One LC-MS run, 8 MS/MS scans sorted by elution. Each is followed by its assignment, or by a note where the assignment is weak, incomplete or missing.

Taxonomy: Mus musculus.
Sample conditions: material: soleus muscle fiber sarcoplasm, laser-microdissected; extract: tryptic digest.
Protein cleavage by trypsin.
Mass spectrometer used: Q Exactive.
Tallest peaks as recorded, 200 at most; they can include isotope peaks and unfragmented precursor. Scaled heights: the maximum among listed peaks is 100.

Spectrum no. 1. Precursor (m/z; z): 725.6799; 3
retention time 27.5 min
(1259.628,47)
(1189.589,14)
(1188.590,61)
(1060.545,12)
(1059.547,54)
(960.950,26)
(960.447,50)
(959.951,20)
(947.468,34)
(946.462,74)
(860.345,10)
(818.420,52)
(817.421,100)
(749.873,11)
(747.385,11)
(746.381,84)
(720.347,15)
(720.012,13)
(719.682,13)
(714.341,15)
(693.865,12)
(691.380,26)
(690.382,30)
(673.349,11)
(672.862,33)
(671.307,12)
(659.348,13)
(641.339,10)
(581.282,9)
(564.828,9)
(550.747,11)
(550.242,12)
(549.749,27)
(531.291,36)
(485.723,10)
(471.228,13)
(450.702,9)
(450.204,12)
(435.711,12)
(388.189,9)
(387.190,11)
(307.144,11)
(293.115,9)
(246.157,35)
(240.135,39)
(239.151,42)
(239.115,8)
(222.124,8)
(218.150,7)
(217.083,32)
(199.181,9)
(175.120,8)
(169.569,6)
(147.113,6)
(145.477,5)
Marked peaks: y1 +R 175.120; y2 +A 246.157; y4 +K(fo)E 531.291; y5 +Q 659.348; y6 +S 746.381; y7 +A 817.421; y8 +E 946.462; y9 +L 1059.547; y10 +E 1188.590; y11 +A 1259.628; y16^2+ 959.951; y5-18 641.339; b2-18 239.151; b2-17 240.135; b7-17^2+ 450.204; b8-17^2+ 485.723; b9-18^2+ 549.749; b9-17^2+ 550.242; b11-17^2+ 671.307; precursor-18^3+ 719.682; int(TH) 239.115; int(YE) 293.115; b7-17^2+ isotope 450.702; b9-17^2+ isotope 550.747; precursor-18^3+ isotope 720.012; precursor-18^3+ 2nd isotope 720.347; y6 isotope 747.385; y7 isotope 818.420; y8 isotope 947.468; y9 isotope 1060.545; y10 isotope 1189.589
Putative peptide: QKYEETHAELEASQK(fo)EAR (confidence 90%)
Molecular formula: C91H143N27O35; Error: -2.8 ppm; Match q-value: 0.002

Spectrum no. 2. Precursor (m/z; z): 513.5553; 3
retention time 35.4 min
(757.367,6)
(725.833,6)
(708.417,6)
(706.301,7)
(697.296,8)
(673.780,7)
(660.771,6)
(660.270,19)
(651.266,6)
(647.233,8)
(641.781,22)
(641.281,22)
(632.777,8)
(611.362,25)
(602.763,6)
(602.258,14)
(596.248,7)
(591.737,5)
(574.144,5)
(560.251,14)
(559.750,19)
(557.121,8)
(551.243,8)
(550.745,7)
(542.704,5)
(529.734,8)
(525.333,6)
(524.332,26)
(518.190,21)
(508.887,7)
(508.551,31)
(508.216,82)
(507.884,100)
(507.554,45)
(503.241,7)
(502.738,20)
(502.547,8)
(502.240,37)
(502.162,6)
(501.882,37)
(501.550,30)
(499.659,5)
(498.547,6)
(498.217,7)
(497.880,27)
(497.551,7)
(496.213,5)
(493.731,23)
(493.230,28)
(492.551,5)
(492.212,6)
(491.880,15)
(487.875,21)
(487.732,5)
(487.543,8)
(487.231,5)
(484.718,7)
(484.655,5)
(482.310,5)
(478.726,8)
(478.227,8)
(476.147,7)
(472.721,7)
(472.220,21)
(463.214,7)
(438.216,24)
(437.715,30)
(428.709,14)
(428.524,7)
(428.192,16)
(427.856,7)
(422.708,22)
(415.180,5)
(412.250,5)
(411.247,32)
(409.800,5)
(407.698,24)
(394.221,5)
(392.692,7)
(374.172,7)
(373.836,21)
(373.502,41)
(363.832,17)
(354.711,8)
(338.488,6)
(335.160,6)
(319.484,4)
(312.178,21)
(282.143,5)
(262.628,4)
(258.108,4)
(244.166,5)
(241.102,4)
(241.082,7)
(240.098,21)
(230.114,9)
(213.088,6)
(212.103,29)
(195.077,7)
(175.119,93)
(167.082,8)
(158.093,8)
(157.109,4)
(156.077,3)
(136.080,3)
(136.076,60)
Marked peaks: y1 +R 175.119; y2 +H 312.178; y3 +V 411.247; y4 +I 524.332; y5 +S 611.362; y6 +P 708.417; y6^2+ 354.711; y9^2+ +E(ca)AG 502.240; y10^2+ +D 559.750; y10^3+ 373.502; y11^2+ +Y 641.281; y11^3+ 427.856; b2 +QE 258.108; y1-18 157.109; y1-17 158.093; y3-17 394.221; y9-18^2+ 493.230; y10-18^2+ 550.745; y12-17^2+ 697.296; b2-18 240.098; b2-17 241.082; b4-18 518.190; a2 230.114; precursor-18^3+ 507.554; precursor-17^3+ 507.884; Imm-Y 136.076; b2-18 isotope 241.102; y10^3+ isotope 373.836; y10^3+ 2nd isotope 374.172; y3 isotope 412.250; y9-18^2+ isotope 493.731; y9^2+ isotope 502.738; y9^2+ 2nd isotope 503.241; precursor-17^3+ isotope 508.216; precursor-17^3+ 2nd isotope 508.551; precursor-17^3+ 3rd isotope 508.887; y4 isotope 525.333; y10-18^2+ isotope 551.243; y10^2+ isotope 560.251; y11^2+ isotope 641.781
Putative peptide: QEYDEAGPSIVHR with a calcium ion in place of two protons (+37.947 Da) (unlocalised) (confidence 90%)

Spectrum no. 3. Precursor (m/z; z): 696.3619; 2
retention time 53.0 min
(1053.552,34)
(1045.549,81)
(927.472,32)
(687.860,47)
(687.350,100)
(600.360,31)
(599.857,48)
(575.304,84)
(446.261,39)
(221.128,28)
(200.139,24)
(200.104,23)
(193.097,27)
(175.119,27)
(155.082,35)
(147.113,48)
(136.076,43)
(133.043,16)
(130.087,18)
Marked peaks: y1 +K 147.113; y3 +E(cam)L 446.261; y4 +E 575.304; y8 1045.549; b2 +QA 200.104; y1-17 130.087; y7-17 927.472; precursor-18^2+ 687.350
Putative peptide: QAFTQQIEE(cam)LK (confidence 65%) or QAFTQQIE(cam)ELK (confidence 10%)
These differ only in where the modification sits.

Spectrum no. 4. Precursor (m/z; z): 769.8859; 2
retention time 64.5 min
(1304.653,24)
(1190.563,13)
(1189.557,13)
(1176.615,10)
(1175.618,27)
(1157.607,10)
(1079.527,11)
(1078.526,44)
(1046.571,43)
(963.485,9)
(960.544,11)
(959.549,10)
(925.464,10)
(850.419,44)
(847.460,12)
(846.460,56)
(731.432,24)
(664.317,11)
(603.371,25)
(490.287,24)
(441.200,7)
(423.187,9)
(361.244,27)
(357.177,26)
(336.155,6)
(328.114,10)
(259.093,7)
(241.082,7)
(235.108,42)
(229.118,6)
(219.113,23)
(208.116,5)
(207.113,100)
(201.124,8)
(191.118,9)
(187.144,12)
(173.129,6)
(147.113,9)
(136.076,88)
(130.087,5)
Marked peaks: y1 +K 147.113; y3 +TL 361.244; y4 +E 490.287; y5 +L 603.371; y6 +Q 731.432; y7 +D 846.460; y8 +L 959.549; y9 +S 1046.571; y10 +E 1175.618; y11 +E 1304.653; b2 +AY 235.108; y1-17 130.087; y10-18 1157.607; a2 207.113; a3 336.155; int(SL-28) 173.129; int(SL) 201.124; int(LD) 229.118; int(EE-18) 241.082; int(EE) 259.093; int(LDQ) 357.177; Imm-Y 136.076; a2 isotope 208.116; y7 isotope 847.460; y10 isotope 1176.615
Putative peptide: AYEESLDQLETLK (confidence 99%)
Molecular formula: C67H107N15O26; Error: +3.9 ppm; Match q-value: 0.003; Specificity: one end was not made by the enzyme

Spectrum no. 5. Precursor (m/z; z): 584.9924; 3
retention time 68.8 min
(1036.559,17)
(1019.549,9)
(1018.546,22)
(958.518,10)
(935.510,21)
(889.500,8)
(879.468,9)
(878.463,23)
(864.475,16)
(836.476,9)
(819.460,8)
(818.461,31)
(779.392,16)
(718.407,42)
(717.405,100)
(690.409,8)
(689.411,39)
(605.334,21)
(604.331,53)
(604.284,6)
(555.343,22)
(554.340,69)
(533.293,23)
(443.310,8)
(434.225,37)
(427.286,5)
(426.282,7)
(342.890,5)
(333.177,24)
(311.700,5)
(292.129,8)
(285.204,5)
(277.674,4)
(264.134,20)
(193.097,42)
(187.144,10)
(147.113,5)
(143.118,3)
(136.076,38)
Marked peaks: y1 +K 147.113; y3 +GE 333.177; y4 +T 434.225; y5 +V 533.293; y6 +A 604.331; y8 +TI 818.461; y9 +A 889.500; b3 +(cam)-RVI 426.282; b4 +Q 554.340; b4^2+ 277.674; b5 +Y 717.405; b6 +F 864.475; b7 +A 935.510; b8 +T 1036.559; b8-18 1018.546; a2 285.204; a5 689.411; a6 836.476; int(QY-28) 264.134; int(QY) 292.129; Imm-Y 136.076; b4 isotope 555.343; y6 isotope 605.334; a5 isotope 690.409; b5 isotope 718.407; y8 isotope 819.460; b8-18 isotope 1019.549
Putative peptide: (cam)-RVIQYFATIAVTGEK (confidence 70%)

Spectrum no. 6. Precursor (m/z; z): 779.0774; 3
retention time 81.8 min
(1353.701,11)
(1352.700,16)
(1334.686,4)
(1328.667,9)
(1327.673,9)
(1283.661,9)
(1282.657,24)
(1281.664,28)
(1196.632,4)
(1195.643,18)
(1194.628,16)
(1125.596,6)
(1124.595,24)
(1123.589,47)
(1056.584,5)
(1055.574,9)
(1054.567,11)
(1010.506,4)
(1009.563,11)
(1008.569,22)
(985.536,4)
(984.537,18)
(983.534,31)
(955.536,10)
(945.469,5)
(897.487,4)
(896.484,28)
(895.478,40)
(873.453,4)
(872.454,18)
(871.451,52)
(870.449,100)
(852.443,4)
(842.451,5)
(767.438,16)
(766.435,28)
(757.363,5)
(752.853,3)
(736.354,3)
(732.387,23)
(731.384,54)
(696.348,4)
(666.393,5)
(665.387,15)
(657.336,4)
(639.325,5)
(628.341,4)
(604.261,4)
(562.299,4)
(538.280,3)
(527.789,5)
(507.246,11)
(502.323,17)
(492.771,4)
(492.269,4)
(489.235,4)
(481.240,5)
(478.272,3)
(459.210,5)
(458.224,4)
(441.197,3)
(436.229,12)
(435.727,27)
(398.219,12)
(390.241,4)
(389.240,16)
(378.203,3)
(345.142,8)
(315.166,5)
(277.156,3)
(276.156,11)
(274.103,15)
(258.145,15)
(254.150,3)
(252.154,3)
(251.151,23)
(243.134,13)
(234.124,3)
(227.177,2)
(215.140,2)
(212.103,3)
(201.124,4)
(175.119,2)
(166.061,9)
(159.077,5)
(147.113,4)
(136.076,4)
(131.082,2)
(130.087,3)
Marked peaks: y1 +K 147.113; y2 +E 276.156; y3 +L 389.240; y4 +L 502.323; y5 +Y 665.387; y6 +T 766.435; y7 +E 895.478; y8 +I 1008.569; y9 +D 1123.589; y9^2+ 562.299; y10 +A 1194.628; y11 +S 1281.664; y12 +A 1352.700; b2 +IH 251.151; b3 +F 398.219; b6 +GTT 657.336; b8 +GK(fo) 870.449; b8^2+ 435.727; b9 +L 983.534; b9^2+ 492.269; b10 +A 1054.567; b10^2+ 527.789; b13 +SAD 1327.673; y1-17 130.087; y2-18 258.145; y12-18 1334.686; b5-18 538.280; b6-18 639.325; b7-18 696.348; b8-18 852.443; a8 842.451; a9 955.536; int(GT-28) 131.082; int(GT) 159.077; int(IE-28) 215.140; int(LL) 227.177; int(IE) 243.134; int(SAD) 274.103; int(YL) 277.156; int(TGK(fo)) 315.166; int(ASAD) 345.142; int(TYL) 378.203; int(YLL) 390.241; int(DIET) 459.210; int(IETY) 507.246; Imm-Y 136.076; b2 isotope 252.154; b8^2+ isotope 436.229; b9^2+ isotope 492.771; y5 isotope 666.393; y6 isotope 767.438; b8 isotope 871.451; b8 2nd isotope 872.454; b8 3rd isotope 873.453; y7 isotope 896.484; y7 2nd isotope 897.487; b9 isotope 984.537; b9 2nd isotope 985.536; b10 isotope 1055.574; b10 2nd isotope 1056.584; y9 isotope 1124.595; y9 2nd isotope 1125.596; y11 isotope 1282.657; y11 2nd isotope 1283.661; b13 isotope 1328.667; y12 isotope 1353.701
Putative peptide: IHFGTTGK(fo)LASADIETYLLEK (confidence 90%)
Molecular formula: C106H167N25O34; Error: -0.2 ppm; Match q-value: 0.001

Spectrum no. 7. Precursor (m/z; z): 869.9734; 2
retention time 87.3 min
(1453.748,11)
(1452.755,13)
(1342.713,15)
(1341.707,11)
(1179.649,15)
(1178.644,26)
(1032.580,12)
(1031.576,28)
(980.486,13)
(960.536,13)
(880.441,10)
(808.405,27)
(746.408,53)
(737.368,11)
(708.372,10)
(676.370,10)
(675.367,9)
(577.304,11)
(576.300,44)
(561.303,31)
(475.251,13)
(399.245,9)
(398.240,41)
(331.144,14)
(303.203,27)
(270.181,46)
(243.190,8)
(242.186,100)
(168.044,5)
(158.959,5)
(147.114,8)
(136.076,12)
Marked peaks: y1 +K 147.114; y7 675.367; y8 +A 746.408; y10 +TI 960.536; y11 +A 1031.576; y12 +F 1178.644; y13 +Y 1341.707; b2 +(cam)-VI 270.181; b3 +Q 398.240; b4 +Y 561.303; b5 +F 708.372; a2 242.186; Imm-Y 136.076; a2 isotope 243.190; b3 isotope 399.245; y11 isotope 1032.580; y12 isotope 1179.649; y13 isotope 1342.713
Putative peptide: (cam)-VIQYFATIAATGDLAK (confidence 70%)

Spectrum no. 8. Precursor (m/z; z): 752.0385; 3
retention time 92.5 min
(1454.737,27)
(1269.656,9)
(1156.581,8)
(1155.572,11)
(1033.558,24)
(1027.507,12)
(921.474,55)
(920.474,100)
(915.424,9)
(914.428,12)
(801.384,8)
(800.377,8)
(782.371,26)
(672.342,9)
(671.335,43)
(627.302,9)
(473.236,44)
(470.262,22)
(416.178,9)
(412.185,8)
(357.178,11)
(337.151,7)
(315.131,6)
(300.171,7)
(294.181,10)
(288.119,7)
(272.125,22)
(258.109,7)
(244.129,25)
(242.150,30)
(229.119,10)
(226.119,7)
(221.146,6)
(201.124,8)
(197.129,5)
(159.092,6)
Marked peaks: y4 473.236; y6 +PT 671.335; y8 +NE 914.428; y9 +I 1027.507; y10 +Q 1155.572; b3 +(fo)-SGV 272.125; b8 800.377; b13 1454.737; b5-18 412.185; b8-18 782.371; a3 244.129; int(VT) 201.124; int(QI) 242.150; int(EQ) 258.109; int(TGE) 288.119; int(IW) 300.171; int(GEQ) 315.131; int(INE) 357.178; int(TGEQ) 416.178; Imm-W 159.092; y6 isotope 672.342; b8 isotope 801.384; y8 isotope 915.424; y10 isotope 1156.581
Putative peptide: (fo)-SGVTGEQIWLQINEPTPNDK (confidence 35%)